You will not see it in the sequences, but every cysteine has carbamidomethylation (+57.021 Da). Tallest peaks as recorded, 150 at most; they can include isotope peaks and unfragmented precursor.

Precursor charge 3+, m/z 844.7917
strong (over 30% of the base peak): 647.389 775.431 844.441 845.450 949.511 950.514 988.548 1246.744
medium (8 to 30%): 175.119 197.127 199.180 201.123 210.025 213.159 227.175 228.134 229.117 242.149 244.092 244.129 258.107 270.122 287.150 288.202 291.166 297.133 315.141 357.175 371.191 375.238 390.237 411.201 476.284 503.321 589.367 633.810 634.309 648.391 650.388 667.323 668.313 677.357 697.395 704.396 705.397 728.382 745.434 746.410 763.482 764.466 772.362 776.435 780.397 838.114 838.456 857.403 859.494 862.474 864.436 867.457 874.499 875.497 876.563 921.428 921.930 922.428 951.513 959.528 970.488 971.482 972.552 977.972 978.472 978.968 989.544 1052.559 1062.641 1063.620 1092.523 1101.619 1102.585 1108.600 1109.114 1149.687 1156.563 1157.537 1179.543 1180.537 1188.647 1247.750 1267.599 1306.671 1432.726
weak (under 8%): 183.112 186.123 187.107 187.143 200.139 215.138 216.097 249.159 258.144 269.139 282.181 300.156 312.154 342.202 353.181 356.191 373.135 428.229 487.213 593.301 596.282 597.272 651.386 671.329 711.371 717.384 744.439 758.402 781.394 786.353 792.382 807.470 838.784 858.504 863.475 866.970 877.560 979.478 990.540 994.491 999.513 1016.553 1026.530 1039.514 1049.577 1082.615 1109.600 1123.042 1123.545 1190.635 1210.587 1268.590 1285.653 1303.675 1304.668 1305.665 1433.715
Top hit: IIYLN[+0.9840]QLLQEDSLNVADLTSLR
Conf.: low, 50%
Not ruled out: IIYLNQ[+0.9840]LLQEDSLNVADLTSLR, low, 40%; IIYLNQLLQ[+0.9840]EDSLNVADLTSLR, very low, 5%
Organism: Homo sapiens | Neutral mass: 2531.353 Da
Peak labels (first sequence):
m/z 175.119: y1
m/z 199.180: a2
m/z 227.175: b2
m/z 288.202: y2
m/z 300.156: ADL internal
m/z 353.181: LQE-H2O internal
m/z 357.175: LN[+0.9840]Q internal
m/z 371.191: LQE internal
m/z 373.135: QED internal
m/z 375.238: y3
m/z 390.237: b3
m/z 476.284: y4
m/z 503.321: b4
m/z 589.367: y5
m/z 704.396: y6
m/z 705.397: y6 iso1
m/z 746.410: b6
m/z 758.402: y7-NH3
m/z 775.431: y7
m/z 776.435: y7 iso1
m/z 859.494: b7
m/z 874.499: y8
m/z 875.497: y8 iso1
m/z 949.511: y17-NH3^2+
m/z 988.548: y9
m/z 989.544: y9 iso1
m/z 990.540: y9 iso2
m/z 1082.615: b9-H2O
m/z 1101.619: y10
m/z 1188.647: y11
m/z 1303.675: y12
m/z 1304.668: y12 iso1
m/z 1432.726: y13

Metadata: The sample analysed here came from Homo sapiens. The sample: material: lung tissue; clinical group: lung adenocarcinoma tumor; method: nanoLC-MS/MS, Q Exactive Plus, data-dependent, label-free. Proteolytic enzyme: trypsin. Fragmentation type: HCD.